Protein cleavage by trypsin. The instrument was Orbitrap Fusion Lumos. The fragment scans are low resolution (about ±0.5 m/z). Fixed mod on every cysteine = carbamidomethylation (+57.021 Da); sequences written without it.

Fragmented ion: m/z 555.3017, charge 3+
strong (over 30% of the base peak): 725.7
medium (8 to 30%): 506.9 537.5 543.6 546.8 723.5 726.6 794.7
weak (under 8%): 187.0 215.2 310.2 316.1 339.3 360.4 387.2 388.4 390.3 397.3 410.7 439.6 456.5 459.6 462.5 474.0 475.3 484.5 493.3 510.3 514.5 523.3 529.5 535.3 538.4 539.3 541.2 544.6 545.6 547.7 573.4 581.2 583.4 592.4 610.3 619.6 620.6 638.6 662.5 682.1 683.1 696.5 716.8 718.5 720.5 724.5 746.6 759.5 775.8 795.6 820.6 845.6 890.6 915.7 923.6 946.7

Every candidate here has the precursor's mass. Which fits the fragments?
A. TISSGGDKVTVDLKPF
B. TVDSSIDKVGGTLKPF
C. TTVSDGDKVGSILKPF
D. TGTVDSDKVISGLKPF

A fits best.

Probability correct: 0.99
Interpreted peaks:
215.2: b2
718.5: y6
725.7: y14^2
845.6: b9